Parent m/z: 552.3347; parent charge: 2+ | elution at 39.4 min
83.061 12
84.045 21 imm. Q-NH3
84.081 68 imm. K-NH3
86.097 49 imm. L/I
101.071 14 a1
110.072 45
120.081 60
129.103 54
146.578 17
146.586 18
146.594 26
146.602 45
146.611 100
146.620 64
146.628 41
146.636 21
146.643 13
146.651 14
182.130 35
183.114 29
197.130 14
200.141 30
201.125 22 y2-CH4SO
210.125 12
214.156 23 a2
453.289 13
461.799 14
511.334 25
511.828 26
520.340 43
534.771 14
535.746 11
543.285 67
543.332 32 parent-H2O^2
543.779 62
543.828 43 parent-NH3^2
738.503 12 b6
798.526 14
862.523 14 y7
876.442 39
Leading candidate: QIVRKLTM(ox)V (fairly confident, 90%)
Precursor mass error: +1.4 ppm
Intensity explained: 23%
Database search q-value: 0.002
Taxon: Homo sapiens

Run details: The origin of the sample is Homo sapiens. The sample: run type: fraction series; strain: SK-N-MC expressing HLA-A*02:01; material: cells; health: Ewing sarcoma; treatment: interferon gamma; dose: 100 IU/mL; time: 24 h; extract: HLA class I peptides (bb7.2 immunoprecipitation); fraction: 9. Digestion protocol: none (no protease). Instrument: Orbitrap Fusion; fragmentation: HCD.